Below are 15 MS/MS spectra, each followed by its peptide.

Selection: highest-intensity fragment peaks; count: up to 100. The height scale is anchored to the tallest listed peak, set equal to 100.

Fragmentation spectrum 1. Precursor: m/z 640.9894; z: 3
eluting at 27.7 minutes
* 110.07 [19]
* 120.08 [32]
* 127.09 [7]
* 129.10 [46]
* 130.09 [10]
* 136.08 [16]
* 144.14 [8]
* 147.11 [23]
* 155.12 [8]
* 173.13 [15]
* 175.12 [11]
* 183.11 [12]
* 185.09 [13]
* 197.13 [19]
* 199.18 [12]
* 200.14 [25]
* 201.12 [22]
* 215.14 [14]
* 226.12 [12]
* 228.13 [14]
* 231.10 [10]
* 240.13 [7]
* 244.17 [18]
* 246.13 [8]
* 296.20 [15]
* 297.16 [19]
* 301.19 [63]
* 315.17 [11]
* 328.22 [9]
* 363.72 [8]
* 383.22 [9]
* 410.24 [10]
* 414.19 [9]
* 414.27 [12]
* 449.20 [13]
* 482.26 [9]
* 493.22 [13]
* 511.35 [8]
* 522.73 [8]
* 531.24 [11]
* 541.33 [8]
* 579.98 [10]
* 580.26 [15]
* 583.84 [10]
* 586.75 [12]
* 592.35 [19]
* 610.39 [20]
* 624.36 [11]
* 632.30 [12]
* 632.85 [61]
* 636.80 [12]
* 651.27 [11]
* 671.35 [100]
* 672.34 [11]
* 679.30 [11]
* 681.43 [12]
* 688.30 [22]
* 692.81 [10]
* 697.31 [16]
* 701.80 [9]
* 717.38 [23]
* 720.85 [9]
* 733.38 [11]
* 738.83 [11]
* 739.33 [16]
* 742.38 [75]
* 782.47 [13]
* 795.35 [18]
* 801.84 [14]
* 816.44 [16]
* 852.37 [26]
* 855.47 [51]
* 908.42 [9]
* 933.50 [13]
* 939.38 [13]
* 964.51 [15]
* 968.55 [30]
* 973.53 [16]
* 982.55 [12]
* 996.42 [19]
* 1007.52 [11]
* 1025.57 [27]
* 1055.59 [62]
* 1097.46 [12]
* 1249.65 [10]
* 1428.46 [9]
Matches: {"VTLLTPAGATGSGGGTSGDSSK": "90%"}
Explained peaks: 147.11 -> y1, 493.22 -> y5, 580.26 -> y6, 795.35 -> y9, 852.37 -> y10, 939.38 -> y11, 996.42 -> y12, 1097.46 -> y13, 697.31 -> y17++, 201.12 -> b2, 982.55 -> b11, 129.10 -> y1-H2O, 130.09 -> y1-NH3, 688.30 -> y17-H2O++, 738.83 -> y18-H2O++, 739.33 -> y18-NH3++, 183.11 -> b2-H2O, 296.20 -> b3-H2O, 173.13 -> a2

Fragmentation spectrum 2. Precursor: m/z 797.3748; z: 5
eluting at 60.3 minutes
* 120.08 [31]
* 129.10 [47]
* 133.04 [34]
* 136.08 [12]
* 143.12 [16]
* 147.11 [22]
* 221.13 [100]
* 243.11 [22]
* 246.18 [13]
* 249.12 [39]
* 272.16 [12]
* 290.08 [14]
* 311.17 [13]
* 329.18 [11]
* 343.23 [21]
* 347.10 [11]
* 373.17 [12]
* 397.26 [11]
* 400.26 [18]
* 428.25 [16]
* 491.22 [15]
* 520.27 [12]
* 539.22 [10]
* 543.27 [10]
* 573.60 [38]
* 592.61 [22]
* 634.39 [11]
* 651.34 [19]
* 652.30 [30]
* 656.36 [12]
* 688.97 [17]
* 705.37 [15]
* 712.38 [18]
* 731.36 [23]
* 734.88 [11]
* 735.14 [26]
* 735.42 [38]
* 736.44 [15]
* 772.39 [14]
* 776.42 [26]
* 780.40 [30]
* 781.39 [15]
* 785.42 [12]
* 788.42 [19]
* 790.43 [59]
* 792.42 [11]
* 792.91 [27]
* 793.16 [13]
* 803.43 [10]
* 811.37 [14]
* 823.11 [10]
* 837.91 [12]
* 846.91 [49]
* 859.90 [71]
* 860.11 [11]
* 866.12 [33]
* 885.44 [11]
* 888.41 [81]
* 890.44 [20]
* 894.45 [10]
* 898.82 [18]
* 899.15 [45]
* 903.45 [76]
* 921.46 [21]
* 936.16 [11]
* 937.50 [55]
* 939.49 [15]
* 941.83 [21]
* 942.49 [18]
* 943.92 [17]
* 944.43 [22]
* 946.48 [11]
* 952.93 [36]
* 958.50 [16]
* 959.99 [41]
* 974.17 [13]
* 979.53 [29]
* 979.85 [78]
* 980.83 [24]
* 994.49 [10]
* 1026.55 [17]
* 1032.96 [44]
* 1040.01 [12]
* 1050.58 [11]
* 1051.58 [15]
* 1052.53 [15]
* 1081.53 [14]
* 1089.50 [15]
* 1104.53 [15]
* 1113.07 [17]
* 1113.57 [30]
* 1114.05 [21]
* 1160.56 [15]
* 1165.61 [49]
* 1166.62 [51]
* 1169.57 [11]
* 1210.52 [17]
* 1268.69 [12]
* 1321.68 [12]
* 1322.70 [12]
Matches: {"KEYVC(cam)QLC(cam)EKPGSLLLC(cam)EGPC(cam)C(cam)GAFHLAC(cam)LGLSR": "90%"}
Explained peaks: 705.37 -> y6, 776.42 -> y7, 1026.55 -> y9, 651.34 -> y12++, 731.36 -> y13++, 811.37 -> y14++, 859.90 -> y15++, 573.60 -> y15+++, 888.41 -> y16++, 592.61 -> y16+++, 952.93 -> y17++, 1032.96 -> y18++, 688.97 -> y18+++, 1089.50 -> y19++, 520.27 -> b4, 921.46 -> b7, 1210.52 -> b9, 846.91 -> b14++, 903.45 -> b15++, 959.99 -> b16++, 1040.01 -> b17++, 1104.53 -> b18++, 943.92 -> y17-H2O++, 944.43 -> y17-NH3++, 837.91 -> b14-H2O++, 894.45 -> b15-H2O++, 347.10 -> int C(cam)EG, 120.08 -> immonium F, 133.04 -> immonium C(cam), 136.08 -> immonium Y

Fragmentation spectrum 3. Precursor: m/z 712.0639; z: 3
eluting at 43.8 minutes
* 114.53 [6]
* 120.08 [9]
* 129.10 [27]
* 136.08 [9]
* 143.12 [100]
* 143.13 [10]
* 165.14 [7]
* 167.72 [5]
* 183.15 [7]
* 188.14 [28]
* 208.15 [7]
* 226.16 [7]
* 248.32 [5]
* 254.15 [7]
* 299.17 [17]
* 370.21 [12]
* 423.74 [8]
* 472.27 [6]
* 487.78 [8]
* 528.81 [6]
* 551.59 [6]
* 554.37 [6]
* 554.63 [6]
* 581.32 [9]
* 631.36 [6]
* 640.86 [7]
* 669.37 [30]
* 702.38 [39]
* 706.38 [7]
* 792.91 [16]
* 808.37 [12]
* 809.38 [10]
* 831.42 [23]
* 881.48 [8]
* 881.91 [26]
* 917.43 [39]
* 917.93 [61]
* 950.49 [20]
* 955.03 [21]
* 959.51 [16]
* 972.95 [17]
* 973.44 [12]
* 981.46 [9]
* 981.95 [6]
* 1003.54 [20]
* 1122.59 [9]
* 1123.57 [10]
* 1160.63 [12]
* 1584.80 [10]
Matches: {"KPPVKPPTEPIGFDLEIEK": "90%"}
Explained peaks: 631.36 -> y5, 950.49 -> y8, 1160.63 -> y10, 1584.80 -> y14, 792.91 -> y14++, 955.03 -> y17++, 1003.54 -> y18++, 226.16 -> b2, 487.78 -> b9++, 129.10 -> y1-H2O, 208.15 -> b2-H2O, 706.38 -> parent-NH3+++, 120.08 -> immonium F

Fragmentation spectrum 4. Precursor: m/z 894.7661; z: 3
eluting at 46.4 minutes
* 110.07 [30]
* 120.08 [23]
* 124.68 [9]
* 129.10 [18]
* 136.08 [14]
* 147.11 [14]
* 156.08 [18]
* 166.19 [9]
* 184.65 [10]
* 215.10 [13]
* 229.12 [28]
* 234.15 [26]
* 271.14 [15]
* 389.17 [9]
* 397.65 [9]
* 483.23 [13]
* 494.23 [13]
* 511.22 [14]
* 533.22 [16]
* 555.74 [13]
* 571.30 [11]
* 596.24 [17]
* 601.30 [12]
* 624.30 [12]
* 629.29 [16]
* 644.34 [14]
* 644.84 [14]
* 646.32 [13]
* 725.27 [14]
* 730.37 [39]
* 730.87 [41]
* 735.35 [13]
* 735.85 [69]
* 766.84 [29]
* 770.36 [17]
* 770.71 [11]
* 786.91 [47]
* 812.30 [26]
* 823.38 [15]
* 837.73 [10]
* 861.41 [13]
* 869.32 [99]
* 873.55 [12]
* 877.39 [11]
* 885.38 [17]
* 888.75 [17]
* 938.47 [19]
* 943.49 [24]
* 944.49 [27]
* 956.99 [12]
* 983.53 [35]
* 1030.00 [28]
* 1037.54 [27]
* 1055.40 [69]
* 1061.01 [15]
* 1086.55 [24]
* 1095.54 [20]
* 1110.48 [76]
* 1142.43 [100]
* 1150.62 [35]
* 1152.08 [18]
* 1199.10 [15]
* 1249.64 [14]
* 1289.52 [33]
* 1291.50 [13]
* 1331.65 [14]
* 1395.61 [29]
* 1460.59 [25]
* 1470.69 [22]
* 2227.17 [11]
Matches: {"TANSHLSNLVLHGDIPQDFEMESK": "99%"}
Explained peaks: 147.11 -> y1, 234.15 -> y2, 494.23 -> y4, 885.38 -> y7, 1110.48 -> y9, 555.74 -> y9++, 1395.61 -> y12, 766.84 -> y13++, 823.38 -> y14++, 1030.00 -> y18++, 1086.55 -> y19++, 511.22 -> b5, 938.47 -> b9, 1037.54 -> b10, 1150.62 -> b11, 644.34 -> b12++, 730.37 -> b14++, 786.91 -> b15++, 956.99 -> b18++, 129.10 -> y1-H2O, 888.75 -> parent-H2O+++, 110.07 -> immonium H, 120.08 -> immonium F, 644.84 -> b12++ 13C, 730.87 -> b14++ 13C

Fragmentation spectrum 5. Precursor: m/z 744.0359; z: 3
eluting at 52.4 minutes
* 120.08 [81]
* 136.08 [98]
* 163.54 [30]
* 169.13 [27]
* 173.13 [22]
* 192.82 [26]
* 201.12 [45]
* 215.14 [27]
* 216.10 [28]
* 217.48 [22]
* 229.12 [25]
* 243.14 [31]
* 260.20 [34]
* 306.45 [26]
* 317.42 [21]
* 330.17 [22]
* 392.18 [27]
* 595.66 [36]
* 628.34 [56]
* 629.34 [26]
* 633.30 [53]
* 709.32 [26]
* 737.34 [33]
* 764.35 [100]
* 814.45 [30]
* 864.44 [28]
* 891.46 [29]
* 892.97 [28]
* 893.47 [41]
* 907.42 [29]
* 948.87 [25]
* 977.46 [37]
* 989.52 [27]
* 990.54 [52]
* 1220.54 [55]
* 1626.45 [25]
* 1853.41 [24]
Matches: {"LESLSQVGPVNENVMEEDLK": "90%"}
Explained peaks: 260.20 -> y2, 633.30 -> y5, 764.35 -> y6, 977.46 -> y8, 1220.54 -> y10, 737.34 -> y13++, 243.14 -> b2, 330.17 -> b3, 814.45 -> b8, 893.47 -> b9-H2O, 215.14 -> a2

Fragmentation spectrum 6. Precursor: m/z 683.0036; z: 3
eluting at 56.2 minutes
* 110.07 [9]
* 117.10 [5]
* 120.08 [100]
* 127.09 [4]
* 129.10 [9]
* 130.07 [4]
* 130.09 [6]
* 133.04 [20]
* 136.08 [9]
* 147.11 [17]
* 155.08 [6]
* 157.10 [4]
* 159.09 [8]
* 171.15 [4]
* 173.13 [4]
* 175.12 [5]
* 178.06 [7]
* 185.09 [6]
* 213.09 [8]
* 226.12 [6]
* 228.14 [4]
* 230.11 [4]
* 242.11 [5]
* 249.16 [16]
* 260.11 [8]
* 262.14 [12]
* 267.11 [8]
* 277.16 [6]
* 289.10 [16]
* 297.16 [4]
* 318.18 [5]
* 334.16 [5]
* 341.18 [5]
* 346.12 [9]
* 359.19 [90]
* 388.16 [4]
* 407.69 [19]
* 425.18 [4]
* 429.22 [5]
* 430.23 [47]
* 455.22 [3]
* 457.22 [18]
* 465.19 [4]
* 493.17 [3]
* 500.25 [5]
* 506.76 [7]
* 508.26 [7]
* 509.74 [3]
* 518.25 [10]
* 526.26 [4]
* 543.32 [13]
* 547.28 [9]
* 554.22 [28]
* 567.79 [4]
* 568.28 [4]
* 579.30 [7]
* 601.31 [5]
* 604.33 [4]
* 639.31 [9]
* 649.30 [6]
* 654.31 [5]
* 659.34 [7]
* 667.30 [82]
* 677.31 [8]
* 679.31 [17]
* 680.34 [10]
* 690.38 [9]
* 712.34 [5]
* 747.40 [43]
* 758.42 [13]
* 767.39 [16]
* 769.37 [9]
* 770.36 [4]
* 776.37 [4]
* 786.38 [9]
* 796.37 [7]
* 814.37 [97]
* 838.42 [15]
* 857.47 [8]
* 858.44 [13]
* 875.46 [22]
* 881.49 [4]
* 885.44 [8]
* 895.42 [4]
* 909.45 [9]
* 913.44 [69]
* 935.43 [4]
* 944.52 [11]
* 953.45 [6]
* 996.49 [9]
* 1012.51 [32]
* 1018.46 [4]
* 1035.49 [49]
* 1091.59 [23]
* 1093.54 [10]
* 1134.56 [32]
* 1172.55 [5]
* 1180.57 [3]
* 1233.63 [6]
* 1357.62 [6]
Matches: {"HESAEIFVVC(cam)QGFLAPDK": "99%"}
Explained peaks: 147.11 -> y1, 262.14 -> y2, 359.19 -> y3, 430.23 -> y4, 543.32 -> y5, 690.38 -> y6, 747.40 -> y7, 875.46 -> y8, 1035.49 -> y9, 518.25 -> y9++, 1134.56 -> y10, 567.79 -> y10++, 1233.63 -> y11, 267.11 -> b2, 425.18 -> b4, 554.22 -> b5, 667.30 -> b6, 334.16 -> b6++, 814.37 -> b7, 407.69 -> b7++, 913.44 -> b8, 457.22 -> b8++, 1012.51 -> b9, 506.76 -> b9++, 1357.62 -> b12, 679.31 -> b12++, 129.10 -> y1-H2O, 130.09 -> y1-NH3, 341.18 -> y3-H2O, 858.44 -> y8-NH3, 1018.46 -> y9-NH3, 509.74 -> y9-NH3++, 649.30 -> b6-H2O, 796.37 -> b7-H2O, 895.42 -> b8-H2O, 639.31 -> a6, 786.38 -> a7, 885.44 -> a8, 185.09 -> int PD-CO, 213.09 -> int PD, 260.11 -> int VC(cam), 289.10 -> int C(cam)Q, 318.18 -> int GFL, 346.12 -> int C(cam)QG, 388.16 -> int VC(cam)Q, 110.07 -> immonium H, 120.08 -> immonium F, 133.04 -> immonium C(cam)

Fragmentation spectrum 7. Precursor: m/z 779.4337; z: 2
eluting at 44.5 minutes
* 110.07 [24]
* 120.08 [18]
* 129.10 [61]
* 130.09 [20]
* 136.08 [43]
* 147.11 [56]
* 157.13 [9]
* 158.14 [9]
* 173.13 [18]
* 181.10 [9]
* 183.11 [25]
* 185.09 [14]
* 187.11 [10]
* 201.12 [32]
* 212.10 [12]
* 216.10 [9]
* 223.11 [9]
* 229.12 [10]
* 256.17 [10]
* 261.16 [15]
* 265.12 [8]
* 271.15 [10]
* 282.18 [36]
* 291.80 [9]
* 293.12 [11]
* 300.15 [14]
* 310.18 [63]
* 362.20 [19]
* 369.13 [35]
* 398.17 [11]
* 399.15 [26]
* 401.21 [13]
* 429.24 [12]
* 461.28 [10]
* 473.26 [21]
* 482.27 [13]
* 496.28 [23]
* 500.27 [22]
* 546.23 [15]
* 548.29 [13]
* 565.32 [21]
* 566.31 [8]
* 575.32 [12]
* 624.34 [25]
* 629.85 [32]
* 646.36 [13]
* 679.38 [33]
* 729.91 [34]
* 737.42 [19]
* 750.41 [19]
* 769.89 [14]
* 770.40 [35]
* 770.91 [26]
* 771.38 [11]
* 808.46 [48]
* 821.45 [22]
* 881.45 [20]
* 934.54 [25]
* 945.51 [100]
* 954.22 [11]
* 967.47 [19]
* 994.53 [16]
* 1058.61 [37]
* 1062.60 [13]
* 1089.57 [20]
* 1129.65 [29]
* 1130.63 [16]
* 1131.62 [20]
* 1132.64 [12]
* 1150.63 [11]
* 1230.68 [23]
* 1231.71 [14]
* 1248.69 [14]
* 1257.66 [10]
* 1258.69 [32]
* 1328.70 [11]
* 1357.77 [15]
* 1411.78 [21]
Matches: {"VTVEALHALQSVYK": "99%"}
Explained peaks: 147.11 -> y1, 310.18 -> y2, 496.28 -> y4, 624.34 -> y5, 737.42 -> y6, 808.46 -> y7, 945.51 -> y8, 473.26 -> y8++, 1058.61 -> y9, 1129.65 -> y10, 565.32 -> y10++, 1258.69 -> y11, 629.85 -> y11++, 1357.77 -> y12, 679.38 -> y12++, 729.91 -> y13++, 201.12 -> b2, 429.24 -> b4, 500.27 -> b5, 750.41 -> b7, 821.45 -> b8, 934.54 -> b9, 1062.60 -> b10, 575.32 -> b11++, 1248.69 -> b12, 1411.78 -> b13, 129.10 -> y1-H2O, 130.09 -> y1-NH3, 183.11 -> b2-H2O, 282.18 -> b3-H2O, 482.27 -> b5-H2O, 1131.62 -> b11-H2O, 566.31 -> b11-H2O++, 1230.68 -> b12-H2O, 173.13 -> a2, 770.91 -> parent-NH3++, 187.11 -> int SV, 229.12 -> int VE, 300.15 -> int VEA, 401.21 -> int TVEA, 110.07 -> immonium H, 136.08 -> immonium Y

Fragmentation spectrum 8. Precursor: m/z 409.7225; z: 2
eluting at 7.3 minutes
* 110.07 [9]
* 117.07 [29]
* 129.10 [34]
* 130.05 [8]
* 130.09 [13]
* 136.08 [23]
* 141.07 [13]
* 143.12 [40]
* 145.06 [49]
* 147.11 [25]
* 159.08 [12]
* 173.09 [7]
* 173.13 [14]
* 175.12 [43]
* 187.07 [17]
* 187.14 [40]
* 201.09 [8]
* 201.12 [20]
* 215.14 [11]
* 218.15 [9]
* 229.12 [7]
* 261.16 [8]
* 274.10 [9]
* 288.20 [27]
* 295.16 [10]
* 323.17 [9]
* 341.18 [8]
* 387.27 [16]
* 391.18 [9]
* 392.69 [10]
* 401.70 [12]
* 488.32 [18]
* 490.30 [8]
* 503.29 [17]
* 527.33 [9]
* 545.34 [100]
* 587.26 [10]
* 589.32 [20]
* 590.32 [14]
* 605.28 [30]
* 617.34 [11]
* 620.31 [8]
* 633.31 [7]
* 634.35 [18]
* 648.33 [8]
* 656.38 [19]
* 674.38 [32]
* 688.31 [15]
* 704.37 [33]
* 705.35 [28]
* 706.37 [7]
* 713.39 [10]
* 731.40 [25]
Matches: {"SGEGTVLR": "98%"}
Explained peaks: 175.12 -> y1, 288.20 -> y2, 387.27 -> y3, 488.32 -> y4, 545.34 -> y5, 674.38 -> y6, 731.40 -> y7, 145.06 -> b2, 274.10 -> b3, 527.33 -> y5-H2O, 656.38 -> y6-H2O, 713.39 -> y7-H2O, 117.07 -> a2

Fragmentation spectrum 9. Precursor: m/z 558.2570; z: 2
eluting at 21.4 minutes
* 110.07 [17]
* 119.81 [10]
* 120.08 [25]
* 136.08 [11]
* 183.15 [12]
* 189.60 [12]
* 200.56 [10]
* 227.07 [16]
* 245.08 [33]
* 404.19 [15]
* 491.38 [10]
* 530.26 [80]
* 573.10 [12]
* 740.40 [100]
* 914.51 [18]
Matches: {"EDMPLPEER": "90%"}
Explained peaks: 530.26 -> y4, 740.40 -> y6, 245.08 -> b2, 227.07 -> b2-H2O

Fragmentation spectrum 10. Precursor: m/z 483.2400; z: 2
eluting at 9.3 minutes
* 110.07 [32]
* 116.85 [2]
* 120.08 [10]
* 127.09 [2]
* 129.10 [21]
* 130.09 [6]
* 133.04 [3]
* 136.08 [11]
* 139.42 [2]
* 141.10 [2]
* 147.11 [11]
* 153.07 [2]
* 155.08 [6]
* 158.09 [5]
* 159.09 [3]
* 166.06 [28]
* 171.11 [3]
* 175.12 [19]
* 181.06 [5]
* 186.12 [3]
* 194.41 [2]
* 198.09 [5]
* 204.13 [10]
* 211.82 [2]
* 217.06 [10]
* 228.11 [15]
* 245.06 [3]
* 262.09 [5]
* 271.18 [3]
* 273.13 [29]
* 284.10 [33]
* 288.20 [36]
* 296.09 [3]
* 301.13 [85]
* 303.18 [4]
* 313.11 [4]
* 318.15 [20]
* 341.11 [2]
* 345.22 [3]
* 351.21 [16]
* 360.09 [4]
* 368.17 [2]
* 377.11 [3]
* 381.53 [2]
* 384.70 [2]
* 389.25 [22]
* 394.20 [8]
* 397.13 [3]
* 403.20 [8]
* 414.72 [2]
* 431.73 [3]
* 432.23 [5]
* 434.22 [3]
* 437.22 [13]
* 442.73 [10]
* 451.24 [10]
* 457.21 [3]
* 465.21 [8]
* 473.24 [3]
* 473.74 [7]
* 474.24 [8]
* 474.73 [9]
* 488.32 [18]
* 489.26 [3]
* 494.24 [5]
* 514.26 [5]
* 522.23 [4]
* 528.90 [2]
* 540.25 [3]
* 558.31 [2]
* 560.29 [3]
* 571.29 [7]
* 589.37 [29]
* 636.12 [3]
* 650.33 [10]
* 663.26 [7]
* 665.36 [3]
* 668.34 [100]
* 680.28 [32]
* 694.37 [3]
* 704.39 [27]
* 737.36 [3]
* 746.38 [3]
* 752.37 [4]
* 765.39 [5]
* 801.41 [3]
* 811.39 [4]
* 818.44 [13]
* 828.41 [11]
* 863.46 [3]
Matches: {"M(ox)NDTVTIR": "99%"}
Explained peaks: 175.12 -> y1, 288.20 -> y2, 389.25 -> y3, 488.32 -> y4, 589.37 -> y5, 704.39 -> y6, 818.44 -> y7, 262.09 -> b2, 377.11 -> b3, 158.09 -> y1-NH3, 271.18 -> y2-NH3, 801.41 -> y7-NH3, 198.09 -> b2-CH4SO, 245.06 -> b2-NH3, 313.11 -> b3-CH4SO, 360.09 -> b3-NH3, 451.24 -> parent-CH4SO++, 474.24 -> parent-H2O++, 474.73 -> parent-NH3++

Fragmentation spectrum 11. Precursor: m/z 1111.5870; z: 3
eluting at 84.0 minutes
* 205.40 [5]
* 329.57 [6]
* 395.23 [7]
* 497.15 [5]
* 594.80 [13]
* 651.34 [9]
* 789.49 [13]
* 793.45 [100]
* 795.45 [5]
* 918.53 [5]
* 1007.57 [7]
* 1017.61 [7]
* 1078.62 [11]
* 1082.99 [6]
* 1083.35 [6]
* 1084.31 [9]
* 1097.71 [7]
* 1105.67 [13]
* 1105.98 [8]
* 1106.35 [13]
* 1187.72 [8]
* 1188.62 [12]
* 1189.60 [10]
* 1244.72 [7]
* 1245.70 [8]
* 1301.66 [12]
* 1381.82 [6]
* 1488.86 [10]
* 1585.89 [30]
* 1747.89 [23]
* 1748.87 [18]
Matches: {"AFLQEDKGEGIIMVTDPPFGGLVEPLAITFK": "90%"}
Explained peaks: 395.23 -> y3, 789.49 -> y7, 918.53 -> y8, 1017.61 -> y9, 1187.72 -> y11, 1244.72 -> y12, 1488.86 -> y14, 1585.89 -> y15, 793.45 -> y15++, 594.80 -> b11++, 1301.66 -> b12, 651.34 -> b12++

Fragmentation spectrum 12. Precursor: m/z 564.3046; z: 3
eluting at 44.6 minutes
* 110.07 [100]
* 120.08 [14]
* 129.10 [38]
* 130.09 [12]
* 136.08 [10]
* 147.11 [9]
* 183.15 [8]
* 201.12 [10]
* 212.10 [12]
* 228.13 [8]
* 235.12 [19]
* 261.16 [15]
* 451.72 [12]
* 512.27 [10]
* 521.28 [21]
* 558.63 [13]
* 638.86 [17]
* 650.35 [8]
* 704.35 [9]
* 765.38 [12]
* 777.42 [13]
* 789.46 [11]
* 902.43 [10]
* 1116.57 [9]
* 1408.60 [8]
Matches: {"HPNIITLHDIFENK": "99%"}
Explained peaks: 147.11 -> y1, 261.16 -> y2, 650.35 -> y5, 765.38 -> y6, 902.43 -> y7, 451.72 -> y7++, 1116.57 -> y9, 777.42 -> y13++, 235.12 -> b2, 789.46 -> b7, 521.28 -> b9++, 129.10 -> y1-H2O, 130.09 -> y1-NH3, 512.27 -> b9-H2O++, 558.63 -> parent-NH3+++, 212.10 -> int PN, 228.13 -> int NI, 110.07 -> immonium H, 120.08 -> immonium F

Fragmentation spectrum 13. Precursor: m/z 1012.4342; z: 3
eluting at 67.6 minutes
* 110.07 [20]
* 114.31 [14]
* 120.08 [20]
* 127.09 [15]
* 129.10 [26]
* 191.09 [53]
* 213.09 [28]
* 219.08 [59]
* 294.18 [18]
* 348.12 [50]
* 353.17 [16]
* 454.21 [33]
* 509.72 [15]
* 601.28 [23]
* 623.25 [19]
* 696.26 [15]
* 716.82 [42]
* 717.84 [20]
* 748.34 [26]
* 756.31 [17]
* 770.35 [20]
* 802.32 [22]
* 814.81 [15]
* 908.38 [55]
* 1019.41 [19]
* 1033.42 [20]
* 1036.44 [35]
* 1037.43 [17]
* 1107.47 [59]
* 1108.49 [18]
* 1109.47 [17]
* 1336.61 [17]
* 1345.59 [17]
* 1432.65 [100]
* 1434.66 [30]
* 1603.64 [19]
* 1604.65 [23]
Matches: {"M(ox)AEAGFIHC(cam)PTENEPDLAQC(cam)FFC(cam)FK": "99%"}
Explained peaks: 294.18 -> y2, 454.21 -> y3, 601.28 -> y4, 748.34 -> y5, 908.38 -> y6, 1036.44 -> y7, 1107.47 -> y8, 1432.65 -> y11, 716.82 -> y11++, 219.08 -> b2, 348.12 -> b3, 623.25 -> b6, 1033.42 -> b9, 1603.64 -> b14, 802.32 -> b14++, 129.10 -> y1-H2O, 1019.41 -> y7-NH3, 191.09 -> a2, 213.09 -> int PD, 110.07 -> immonium H, 120.08 -> immonium F, 1604.65 -> b14 13C

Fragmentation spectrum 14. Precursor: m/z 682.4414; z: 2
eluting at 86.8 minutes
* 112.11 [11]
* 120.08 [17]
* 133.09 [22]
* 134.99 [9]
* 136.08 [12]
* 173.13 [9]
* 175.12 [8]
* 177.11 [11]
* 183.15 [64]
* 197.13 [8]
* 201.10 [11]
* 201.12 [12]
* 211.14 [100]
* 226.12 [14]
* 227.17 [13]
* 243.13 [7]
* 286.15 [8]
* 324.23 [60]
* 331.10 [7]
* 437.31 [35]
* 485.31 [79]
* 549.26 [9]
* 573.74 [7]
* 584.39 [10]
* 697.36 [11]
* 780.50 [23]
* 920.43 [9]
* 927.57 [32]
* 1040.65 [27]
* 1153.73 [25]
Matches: {"IPLKPSPSKKLR": "90%"}
Explained peaks: 175.12 -> y1, 1040.65 -> y9, 1153.73 -> y10, 211.14 -> b2, 324.23 -> b3, 183.15 -> a2

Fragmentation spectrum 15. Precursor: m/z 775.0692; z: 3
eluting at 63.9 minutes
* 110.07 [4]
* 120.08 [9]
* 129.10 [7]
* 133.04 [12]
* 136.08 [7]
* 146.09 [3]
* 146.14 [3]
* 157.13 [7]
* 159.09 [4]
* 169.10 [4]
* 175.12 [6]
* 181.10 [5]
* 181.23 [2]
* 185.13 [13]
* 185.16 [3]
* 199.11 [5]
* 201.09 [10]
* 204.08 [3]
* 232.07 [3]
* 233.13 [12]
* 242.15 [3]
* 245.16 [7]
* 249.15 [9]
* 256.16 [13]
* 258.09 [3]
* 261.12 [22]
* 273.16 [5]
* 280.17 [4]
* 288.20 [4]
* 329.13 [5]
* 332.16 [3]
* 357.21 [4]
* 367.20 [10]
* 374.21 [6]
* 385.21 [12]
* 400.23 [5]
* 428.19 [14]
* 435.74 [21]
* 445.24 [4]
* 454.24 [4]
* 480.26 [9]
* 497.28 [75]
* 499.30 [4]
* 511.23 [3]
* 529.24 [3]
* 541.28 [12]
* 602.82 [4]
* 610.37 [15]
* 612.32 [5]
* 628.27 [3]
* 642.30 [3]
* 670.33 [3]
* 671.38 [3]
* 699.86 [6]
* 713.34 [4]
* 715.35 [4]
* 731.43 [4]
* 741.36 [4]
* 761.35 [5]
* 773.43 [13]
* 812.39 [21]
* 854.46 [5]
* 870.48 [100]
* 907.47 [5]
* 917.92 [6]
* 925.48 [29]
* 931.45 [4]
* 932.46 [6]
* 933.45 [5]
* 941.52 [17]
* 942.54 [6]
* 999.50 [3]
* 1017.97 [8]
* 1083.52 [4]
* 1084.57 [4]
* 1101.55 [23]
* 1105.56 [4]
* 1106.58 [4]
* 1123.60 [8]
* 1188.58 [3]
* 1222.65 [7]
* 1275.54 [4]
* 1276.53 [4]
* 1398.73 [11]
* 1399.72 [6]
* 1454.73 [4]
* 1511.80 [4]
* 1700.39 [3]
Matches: {"ALAEPC(cam)AVLPTVC(cam)APYIPPQR": "99%"}
Explained peaks: 175.12 -> y1, 400.23 -> y3, 497.28 -> y4, 249.15 -> y4++, 610.37 -> y5, 773.43 -> y6, 870.48 -> y7, 435.74 -> y7++, 941.52 -> y8, 1101.55 -> y9, 1398.73 -> y12, 699.86 -> y12++, 1511.80 -> y13, 185.13 -> b2, 256.16 -> b3, 385.21 -> b4, 642.30 -> b6, 812.39 -> b8, 925.48 -> b9, 1222.65 -> b12, 480.26 -> y4-NH3, 367.20 -> b4-H2O, 907.47 -> b9-H2O, 1105.56 -> b11-H2O, 157.13 -> a2, 357.21 -> a4, 169.10 -> int AP, 181.10 -> int PT-H2O, 199.11 -> int PT, 201.09 -> int AE, 204.08 -> int C(cam)A-CO, 232.07 -> int C(cam)A, 233.13 -> int PY-CO, 258.09 -> int PC(cam), 261.12 -> int PY, 329.13 -> int PC(cam)A, 332.16 -> int APY, 374.21 -> int PYI, 428.19 -> int PC(cam)AV, 541.28 -> int PC(cam)AVL, 133.04 -> immonium C(cam), 136.08 -> immonium Y

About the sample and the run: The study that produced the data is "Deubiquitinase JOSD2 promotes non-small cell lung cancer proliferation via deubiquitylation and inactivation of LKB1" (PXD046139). This one is from Homo sapiens. The sample: material: cell lysate affinity pull-down. The digestion used trypsin. The peptide ions were fragmented by HCD; the mass spectrometer was Q Exactive Plus.